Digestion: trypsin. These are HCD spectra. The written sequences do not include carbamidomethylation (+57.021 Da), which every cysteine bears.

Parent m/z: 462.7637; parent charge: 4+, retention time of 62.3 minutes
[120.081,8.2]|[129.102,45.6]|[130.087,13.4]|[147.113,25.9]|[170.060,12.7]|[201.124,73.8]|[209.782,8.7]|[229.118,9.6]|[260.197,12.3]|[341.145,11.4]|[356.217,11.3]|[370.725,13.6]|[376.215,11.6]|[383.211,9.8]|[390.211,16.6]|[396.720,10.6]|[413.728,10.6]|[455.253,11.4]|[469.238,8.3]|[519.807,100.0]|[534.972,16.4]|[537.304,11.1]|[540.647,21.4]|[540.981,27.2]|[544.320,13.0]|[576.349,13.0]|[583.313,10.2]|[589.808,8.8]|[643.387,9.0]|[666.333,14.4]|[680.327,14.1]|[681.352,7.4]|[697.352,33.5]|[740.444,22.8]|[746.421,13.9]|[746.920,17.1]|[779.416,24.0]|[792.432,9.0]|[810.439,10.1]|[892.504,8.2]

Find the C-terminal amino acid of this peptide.
Lysine (K).

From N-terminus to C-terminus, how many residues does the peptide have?
A total of 16 residues.

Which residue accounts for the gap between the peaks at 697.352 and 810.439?
The separation is 113.087, consistent with leucine or isoleucine (L/I) at residue mass 113.084.

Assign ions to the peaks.
129.102	y(1)-18
130.087	y(1)-17
147.113	y(1)
201.124	a(2)
229.118	b(2)
260.197	y(2)
341.145	int(PEN)
356.217	y(6)^2+
396.720	b(7)-18^2+
413.728	y(7)^2+
469.238	int(KPEN)
519.807	y(9)^2+
540.647	y(14)^3+
540.981	y(14)^3+ isotope
576.349	y(10)^2+
583.313	b(5)
680.327	b(6)-17
697.352	b(6)
746.421	y(13)^2+
746.920	y(13)^2+ isotope
792.432	b(7)-18
810.439	b(7)

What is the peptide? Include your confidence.
  DIKPENILVDRTGHIK: secure, 99%

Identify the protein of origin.
Citron Rho-interacting kinase (CIT, O14578), residues 221 to 236.